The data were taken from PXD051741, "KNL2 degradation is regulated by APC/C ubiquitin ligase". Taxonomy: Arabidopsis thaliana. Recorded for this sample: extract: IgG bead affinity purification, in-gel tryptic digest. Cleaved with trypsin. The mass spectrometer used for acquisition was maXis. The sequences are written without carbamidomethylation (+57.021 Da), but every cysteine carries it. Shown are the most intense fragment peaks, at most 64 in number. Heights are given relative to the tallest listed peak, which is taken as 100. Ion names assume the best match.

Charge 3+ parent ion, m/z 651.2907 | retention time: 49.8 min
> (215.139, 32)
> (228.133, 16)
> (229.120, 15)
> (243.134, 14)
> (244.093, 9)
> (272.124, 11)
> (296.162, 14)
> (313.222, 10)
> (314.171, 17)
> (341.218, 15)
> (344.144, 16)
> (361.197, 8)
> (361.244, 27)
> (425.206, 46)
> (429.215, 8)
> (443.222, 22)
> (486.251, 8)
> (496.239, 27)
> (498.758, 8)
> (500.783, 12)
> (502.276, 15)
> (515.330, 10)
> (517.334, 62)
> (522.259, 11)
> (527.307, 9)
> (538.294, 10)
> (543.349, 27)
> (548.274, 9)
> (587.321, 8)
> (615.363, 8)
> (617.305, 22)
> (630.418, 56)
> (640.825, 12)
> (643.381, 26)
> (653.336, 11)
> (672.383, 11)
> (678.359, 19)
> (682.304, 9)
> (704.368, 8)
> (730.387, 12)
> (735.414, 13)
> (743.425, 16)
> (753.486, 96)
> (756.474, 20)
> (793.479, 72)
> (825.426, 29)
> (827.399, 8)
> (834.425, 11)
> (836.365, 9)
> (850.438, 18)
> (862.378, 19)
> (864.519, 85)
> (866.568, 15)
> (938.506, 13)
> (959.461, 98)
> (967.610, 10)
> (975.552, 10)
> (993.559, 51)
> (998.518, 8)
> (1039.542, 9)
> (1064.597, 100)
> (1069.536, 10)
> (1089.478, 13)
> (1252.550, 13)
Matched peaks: 229.120 = b2; 502.276 = y4; 617.305 = y5; 682.304 = b6-H2O; 730.387 = y6; 862.378 = y14++; 1089.478 = y9; 1252.550 = y10
First choice: DIVEDQYDDEIDAFHK
Estimated probability: 90%
Modifications: none
Error: +1.0 ppm
Matched intensity: 8%
Backbone bonds with an ion: 6 of 15
Measured neutral mass: 1950.850 Da
Order not fixed by the main ion series: D1-I2, V3-Q6, D8-E10, A13-K16